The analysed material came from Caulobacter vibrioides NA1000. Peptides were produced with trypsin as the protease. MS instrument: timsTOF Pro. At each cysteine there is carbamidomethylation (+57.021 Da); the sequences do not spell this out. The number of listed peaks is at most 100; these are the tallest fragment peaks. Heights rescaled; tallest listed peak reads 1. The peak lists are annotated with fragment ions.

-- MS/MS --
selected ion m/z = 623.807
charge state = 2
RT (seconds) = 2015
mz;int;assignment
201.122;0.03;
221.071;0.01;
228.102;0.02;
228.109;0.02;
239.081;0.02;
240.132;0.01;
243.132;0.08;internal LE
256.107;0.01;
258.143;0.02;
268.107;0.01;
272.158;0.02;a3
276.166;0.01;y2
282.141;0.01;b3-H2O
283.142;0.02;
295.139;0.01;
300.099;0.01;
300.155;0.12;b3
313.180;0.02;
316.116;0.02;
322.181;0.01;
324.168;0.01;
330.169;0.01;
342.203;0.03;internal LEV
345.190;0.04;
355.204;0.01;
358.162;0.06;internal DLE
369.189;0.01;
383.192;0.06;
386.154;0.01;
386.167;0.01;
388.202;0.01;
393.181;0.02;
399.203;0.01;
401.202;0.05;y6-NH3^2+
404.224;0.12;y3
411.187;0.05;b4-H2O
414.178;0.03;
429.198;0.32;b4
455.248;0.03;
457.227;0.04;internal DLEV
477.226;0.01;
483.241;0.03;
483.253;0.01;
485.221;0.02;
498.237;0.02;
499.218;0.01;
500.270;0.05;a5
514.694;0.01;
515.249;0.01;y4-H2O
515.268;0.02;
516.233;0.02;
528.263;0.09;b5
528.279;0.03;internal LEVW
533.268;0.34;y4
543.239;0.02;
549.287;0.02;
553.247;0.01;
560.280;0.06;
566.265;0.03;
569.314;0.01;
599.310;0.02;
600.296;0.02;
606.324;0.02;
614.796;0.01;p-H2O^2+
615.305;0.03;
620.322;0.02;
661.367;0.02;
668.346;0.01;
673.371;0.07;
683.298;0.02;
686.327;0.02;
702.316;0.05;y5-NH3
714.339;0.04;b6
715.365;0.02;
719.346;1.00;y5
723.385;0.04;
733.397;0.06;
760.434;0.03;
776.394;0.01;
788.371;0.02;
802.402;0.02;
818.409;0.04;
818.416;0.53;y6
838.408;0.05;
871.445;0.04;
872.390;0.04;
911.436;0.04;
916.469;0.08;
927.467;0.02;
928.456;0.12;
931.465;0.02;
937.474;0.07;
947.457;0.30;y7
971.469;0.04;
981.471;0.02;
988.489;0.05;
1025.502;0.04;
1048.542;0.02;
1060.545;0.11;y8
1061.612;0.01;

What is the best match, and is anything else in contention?
ADLEVWEQTR, 0.99